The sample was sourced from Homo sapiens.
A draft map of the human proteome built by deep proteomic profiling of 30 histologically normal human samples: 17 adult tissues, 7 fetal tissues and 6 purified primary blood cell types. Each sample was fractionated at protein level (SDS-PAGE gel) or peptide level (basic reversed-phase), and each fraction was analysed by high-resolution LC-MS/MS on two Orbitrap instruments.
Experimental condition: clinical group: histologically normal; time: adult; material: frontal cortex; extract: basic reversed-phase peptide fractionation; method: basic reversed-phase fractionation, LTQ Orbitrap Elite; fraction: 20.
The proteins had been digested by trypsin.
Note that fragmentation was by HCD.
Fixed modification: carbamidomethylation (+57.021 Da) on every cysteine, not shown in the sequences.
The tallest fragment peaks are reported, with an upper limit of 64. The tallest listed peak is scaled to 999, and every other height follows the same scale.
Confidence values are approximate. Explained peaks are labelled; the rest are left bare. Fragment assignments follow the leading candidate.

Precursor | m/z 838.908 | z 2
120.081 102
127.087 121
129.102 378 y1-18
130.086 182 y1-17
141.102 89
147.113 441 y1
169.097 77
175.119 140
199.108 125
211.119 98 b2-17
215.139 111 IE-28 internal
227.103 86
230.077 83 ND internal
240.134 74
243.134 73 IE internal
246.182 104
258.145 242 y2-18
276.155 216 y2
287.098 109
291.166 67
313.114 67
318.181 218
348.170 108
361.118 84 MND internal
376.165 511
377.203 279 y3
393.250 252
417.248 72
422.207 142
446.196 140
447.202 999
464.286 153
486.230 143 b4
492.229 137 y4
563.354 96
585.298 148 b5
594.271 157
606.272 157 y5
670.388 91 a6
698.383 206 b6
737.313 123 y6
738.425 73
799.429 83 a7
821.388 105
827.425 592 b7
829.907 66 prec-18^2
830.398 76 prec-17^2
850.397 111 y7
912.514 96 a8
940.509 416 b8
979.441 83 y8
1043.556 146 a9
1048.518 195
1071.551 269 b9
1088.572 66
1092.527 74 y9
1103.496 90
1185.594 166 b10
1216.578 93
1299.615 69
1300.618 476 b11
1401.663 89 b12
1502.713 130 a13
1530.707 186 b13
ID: AREEVIELMNDTEK
How sure: 99%
Close rivals: n/a
Chemical formula: C69H117N19O27S
Bonds covered: 10 of 13
Source protein: Nesprin-1 (SYNE1, Q8NF91)
Position in protein: 5109-5122
Species: Homo sapiens
Neutral mass: 1675.801 Da